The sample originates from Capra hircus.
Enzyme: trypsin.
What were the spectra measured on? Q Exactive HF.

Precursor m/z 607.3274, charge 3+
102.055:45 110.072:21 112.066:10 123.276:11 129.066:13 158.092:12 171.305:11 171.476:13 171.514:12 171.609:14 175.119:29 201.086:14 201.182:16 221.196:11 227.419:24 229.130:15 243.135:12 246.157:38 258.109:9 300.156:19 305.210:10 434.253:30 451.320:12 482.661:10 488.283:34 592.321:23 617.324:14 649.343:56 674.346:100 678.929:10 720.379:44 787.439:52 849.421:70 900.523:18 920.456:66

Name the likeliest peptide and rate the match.
#1 [iTRAQ8plex]-ESAGAEALLGELEAR | 0.99

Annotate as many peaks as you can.
102.055: imm(E), 129.066: internal AG, 158.092: y1-NH3, 175.119: y1, 201.086: internal AE, 229.130: y2-NH3, 243.135: internal EL, 246.157: y2, 258.109: internal GAE, 300.156: y5-H2O++, 305.210: cleaved tag, 434.253: b1, 488.283: y4, 592.321: b3, 617.324: y5, 649.343: b4, 674.346: y6, 720.379: b5, 787.439: y7, 849.421: b6, 900.523: y8, 920.456: b7